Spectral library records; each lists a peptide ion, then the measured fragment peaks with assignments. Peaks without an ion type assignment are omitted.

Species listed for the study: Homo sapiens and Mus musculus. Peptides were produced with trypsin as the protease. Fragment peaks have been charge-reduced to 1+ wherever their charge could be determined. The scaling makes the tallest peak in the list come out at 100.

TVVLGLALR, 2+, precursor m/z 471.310
• 173.128,31 = a2
• 175.118,7 = y1
• 242.148,1 = internal GLA
• 272.195,38 = a3
• 288.202,5 = y2
• 300.190,13 = b3
• 512.318,1 = y5-NH3
• 529.343,23 = y5
• 642.425,100 = y6
• 741.493,19 = y7
Estimated probability: 98%

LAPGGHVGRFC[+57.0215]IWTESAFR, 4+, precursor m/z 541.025
• 102.055,6 = immonium E
• 110.071,7 = immonium H
• 120.080,17 = immonium F
• 157.133,22 = a2
• 159.091,10 = immonium W
• 175.118,6 = y1
• 185.128,12 = b2
• 349.161,3 = internal PGGH
• 448.226,3 = internal PGGHV
• 480.251,6 = y4
• 609.292,11 = y5
• 710.341,12 = y6
• 814.899,5 = y13^2
• 896.414,4 = y7
• 1529.722,13 = y12
• 1879.883,26 = y16
• 1976.939,100 = y17
• 2047.978,9 = y18
Estimated probability: 99%

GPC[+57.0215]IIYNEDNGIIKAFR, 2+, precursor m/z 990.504
• 120.081,1 = immonium F
• 127.087,1 = a2
• 133.043,1 = immonium C(cam)
• 136.075,2 = immonium Y
• 155.081,1 = b2
• 175.118,2 = y1
• 315.111,8 = b3
• 322.187,2 = y2
• 393.222,4 = y3
• 400.200,3 = a4
• 428.194,8 = b4
• 513.284,4 = a5
• 521.315,3 = y4
• 541.275,4 = b5
• 634.402,3 = y5
• 676.348,1 = a6
• 704.341,2 = b6
• 913.464,2 = y15^2
• 918.547,2 = y8
• 981.498,2 = parent-H2O^2
• 1033.576,3 = y9
• 1162.619,3 = y10
• 1276.659,8 = y11
• 1422.701,1 = y12-NH3
• 1439.720,18 = y12
• 1552.801,11 = y13
• 1665.887,2 = y14
• 1980.001,100 = parent
Estimated probability: 99%